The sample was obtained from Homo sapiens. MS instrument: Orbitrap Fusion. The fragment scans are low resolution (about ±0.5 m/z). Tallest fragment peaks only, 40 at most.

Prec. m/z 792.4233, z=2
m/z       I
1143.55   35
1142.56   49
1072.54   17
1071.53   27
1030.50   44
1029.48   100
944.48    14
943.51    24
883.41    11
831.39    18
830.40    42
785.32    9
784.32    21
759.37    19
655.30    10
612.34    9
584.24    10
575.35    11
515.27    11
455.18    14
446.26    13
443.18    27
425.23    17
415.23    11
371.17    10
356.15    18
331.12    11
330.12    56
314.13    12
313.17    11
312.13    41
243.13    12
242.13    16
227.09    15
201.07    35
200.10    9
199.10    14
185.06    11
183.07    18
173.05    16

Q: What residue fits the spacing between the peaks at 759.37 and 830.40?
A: Taking the difference yields 71.03, in agreement with alanine (A), residue mass 71.04.

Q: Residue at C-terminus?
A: Arginine, R.

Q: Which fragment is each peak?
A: a(2) = 173.05, b(2)-H2O = 183.07, y(1) = 185.06, b(2) = 201.07, y(2) or b(3) = 314.13, y(3) = 371.17, b(4)-NH3 = 425.23, y(5) = 612.34, y(6) = 759.37, y(7) = 830.40, y(7) M+1 = 831.39, y(8) = 943.51, y(8) M+1 = 944.48, y(9) = 1071.53, y(9) M+1 = 1072.54, y(10) = 1142.56, y(10) M+1 = 1143.55

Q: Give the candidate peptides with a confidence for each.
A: AELQAQIAFLQGER[Label:13C(6)15N(4)] (confidence 0.98)

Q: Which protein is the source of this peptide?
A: Striatin (STRN, O43815), residues 75 to 88.

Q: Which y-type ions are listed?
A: y1, y3, y5, y6, y7, y8, y9 and y10.

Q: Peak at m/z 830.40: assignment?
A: Assignment for m/z 830.40: y(7), i.e. the last 7 residues (AFLQGER), charge 1+.

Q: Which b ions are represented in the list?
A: b2.